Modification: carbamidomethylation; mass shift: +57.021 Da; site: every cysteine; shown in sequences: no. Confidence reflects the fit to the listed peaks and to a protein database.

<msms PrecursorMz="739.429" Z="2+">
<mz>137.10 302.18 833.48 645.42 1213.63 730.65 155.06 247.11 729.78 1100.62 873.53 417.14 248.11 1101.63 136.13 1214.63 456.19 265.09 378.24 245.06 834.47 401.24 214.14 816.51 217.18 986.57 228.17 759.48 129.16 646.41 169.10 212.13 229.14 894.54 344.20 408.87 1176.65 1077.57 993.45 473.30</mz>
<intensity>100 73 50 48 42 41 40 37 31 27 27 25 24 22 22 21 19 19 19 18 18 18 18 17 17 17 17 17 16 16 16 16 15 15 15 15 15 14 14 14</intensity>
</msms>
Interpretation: K(+8)QININNPFVFK(+8)
Confidence: 99%
Alternatives: none found
Explained intensity: 68%
Precursor neutral mass: 1476.843 Da
Residues the ladder does not order: K1-Q2, P8-F9
Labelled peaks:
y1-H2O+ 137.10
y2+ 302.18
b7+ 833.48
y5+ 645.42
y10+ 1213.63
prec-H2O++ 730.65
y1+ 155.06
b2-H2O+ 247.11
y9+ 1100.62
y7+ 873.53
y9+ iso1 1101.63
y10+ iso1 1214.63
b2+ 265.09
b3+ 378.24
b7+ iso1 834.47
y3+ 401.24
b7-NH3+ 816.51
y8+ 986.57
y6+ 759.48
y5+ iso1 646.41
b10+ 1176.65
b9+ 1077.57

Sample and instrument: Organism of origin: Homo sapiens. Note that the instrument was Orbitrap Fusion. Fragment tolerance: 0.5 m/z.